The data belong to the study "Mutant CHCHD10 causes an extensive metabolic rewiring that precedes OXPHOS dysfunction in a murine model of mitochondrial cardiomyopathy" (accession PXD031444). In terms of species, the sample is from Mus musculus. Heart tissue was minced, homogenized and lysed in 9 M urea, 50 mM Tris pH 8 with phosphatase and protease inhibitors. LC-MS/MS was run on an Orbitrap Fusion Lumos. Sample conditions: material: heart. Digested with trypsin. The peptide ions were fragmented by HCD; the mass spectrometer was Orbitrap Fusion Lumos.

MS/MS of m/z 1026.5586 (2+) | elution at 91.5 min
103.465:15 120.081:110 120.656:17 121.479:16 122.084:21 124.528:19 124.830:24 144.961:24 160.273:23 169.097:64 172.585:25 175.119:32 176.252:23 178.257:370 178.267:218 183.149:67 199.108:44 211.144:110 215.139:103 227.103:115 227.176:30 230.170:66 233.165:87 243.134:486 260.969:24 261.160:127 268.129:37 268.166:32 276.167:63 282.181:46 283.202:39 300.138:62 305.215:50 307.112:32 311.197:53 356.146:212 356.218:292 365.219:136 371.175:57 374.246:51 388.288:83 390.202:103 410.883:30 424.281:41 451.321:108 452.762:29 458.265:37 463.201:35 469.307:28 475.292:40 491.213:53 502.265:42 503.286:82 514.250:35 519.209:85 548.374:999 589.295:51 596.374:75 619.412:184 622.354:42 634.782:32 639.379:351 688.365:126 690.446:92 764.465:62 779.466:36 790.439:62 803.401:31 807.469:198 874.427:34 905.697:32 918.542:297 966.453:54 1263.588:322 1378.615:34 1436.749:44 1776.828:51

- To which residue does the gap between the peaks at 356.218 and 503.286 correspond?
  The step is 147.068; phenylalanine (F) has residue mass 147.068 and matches it.

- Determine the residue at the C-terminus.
  Lysine [K].

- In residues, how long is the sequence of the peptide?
  15 residues in total.

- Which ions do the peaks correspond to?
  y1 (451.321); y2 (548.374); y3 (619.412); y4 (690.446); y6 (918.542); y10 (1436.749); b2 (243.134); b3 (356.218); b4 (503.286); a2 (215.139); a4 (475.292); internal-PMA (300.138); internal-PEE (356.146); internal-PMAA (371.175); internal-LFL (374.246); internal-ELF (390.202); internal-YPMA (463.201); internal-PEEY (519.209); imm(F) (120.081); tag ion (305.215)

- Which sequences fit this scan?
  LELFLPEEYPMAAPK(tmtpro) - 99%

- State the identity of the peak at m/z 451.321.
  For m/z 451.321, the assignment is y1: the last residue (K), charge 1+.

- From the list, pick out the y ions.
  y1, y2, y3, y4, y6 and y10.

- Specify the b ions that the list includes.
  b2, b3 and b4.